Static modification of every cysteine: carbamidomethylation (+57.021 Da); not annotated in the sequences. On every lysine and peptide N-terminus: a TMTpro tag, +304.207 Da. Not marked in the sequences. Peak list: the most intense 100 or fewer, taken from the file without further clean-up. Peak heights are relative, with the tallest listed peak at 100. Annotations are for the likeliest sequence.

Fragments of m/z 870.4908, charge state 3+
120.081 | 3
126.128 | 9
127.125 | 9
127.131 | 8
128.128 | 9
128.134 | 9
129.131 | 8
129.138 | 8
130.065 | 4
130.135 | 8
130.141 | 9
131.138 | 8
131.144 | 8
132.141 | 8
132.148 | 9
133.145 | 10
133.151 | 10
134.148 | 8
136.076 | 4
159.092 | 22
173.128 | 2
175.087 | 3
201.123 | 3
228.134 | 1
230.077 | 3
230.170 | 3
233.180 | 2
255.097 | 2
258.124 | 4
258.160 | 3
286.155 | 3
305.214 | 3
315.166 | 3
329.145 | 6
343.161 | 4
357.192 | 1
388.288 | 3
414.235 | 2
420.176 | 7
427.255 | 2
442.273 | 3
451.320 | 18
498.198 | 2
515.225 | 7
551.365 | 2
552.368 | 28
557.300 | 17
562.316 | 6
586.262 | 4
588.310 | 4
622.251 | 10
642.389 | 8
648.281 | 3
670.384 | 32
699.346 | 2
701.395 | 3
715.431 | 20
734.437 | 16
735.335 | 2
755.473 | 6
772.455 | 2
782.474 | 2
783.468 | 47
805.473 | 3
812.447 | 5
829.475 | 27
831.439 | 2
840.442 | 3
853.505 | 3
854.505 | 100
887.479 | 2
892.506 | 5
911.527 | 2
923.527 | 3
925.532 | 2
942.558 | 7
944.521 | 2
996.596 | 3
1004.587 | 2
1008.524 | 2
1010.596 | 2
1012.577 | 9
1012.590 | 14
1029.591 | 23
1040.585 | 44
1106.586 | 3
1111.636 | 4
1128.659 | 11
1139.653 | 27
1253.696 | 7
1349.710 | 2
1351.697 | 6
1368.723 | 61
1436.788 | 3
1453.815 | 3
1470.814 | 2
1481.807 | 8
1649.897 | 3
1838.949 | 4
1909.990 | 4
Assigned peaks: 451.32 -> y1 +K | 552.37 -> y2 +T | 715.43 -> y3 +Y | 829.48 -> y4 +N | 942.56 -> y5 +L | 1029.59 -> y6 +S | 1128.66 -> y7 +V | 1470.81 -> y10 +NDI | 442.27 -> b1 +H | 557.30 -> b2 +D | 670.38 -> b3 +I | 783.47 -> b4 +I | 854.51 -> b5 +A | 1040.59 -> b6 +W | 1139.65 -> b7 +V | 1253.70 -> b8 +N | 1368.72 -> b9 +D | 1481.81 -> b10 +I | 812.45 -> y4-NH3 | 925.53 -> y5-NH3 | 1111.64 -> y7-NH3 | 1351.70 -> b9-NH3 | 1649.90 -> b12-H2O | 642.39 -> a3 | 755.47 -> a4 | 1012.59 -> a6 | 1453.82 -> a10 | 173.13 -> internal-SL-CO | 201.12 -> internal-SL | 228.13 -> internal-LN | 230.08 -> internal-ND | 258.12 -> internal-AW | 258.16 -> internal-WV-CO | 286.16 -> internal-WV | 315.17 -> internal-SLN | 329.15 -> internal-VND | 343.16 -> internal-NDI | 357.19 -> internal-AWV | 414.24 -> internal-VSLN | 515.23 -> internal-WVND | 136.08 -> imm(Y) | 159.09 -> imm(W) | 305.21 -> intact tag | 126.13 -> tag reporter | 127.13 -> tag reporter | 127.13 -> tag reporter | 128.13 -> tag reporter | 128.13 -> tag reporter | 129.13 -> tag reporter | 129.14 -> tag reporter | 130.14 -> tag reporter | 130.14 -> tag reporter | 131.14 -> tag reporter | 131.14 -> tag reporter | 132.14 -> tag reporter | 132.15 -> tag reporter | 133.15 -> tag reporter | 133.15 -> tag reporter | 134.15 -> tag reporter
Top candidate: HDIIAWVNDIVSLNYTK
ID confidence: very strong, 99%
Modified residues: only the fixed ones
Formula: C108[13C]14H191N25[15N]4O33
Calculated mass: 2608.4510 Da
Mass error: -0.2 ppm
Cleavages seen: 16 of 16
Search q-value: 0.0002
Measured neutral mass: 2608.451 Da

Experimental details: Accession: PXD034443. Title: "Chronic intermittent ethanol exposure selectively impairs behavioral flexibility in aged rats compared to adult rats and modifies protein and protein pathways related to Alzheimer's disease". The sample material stems from Rattus norvegicus. The protease here was trypsin. What were the spectra measured on? Q Exactive HF.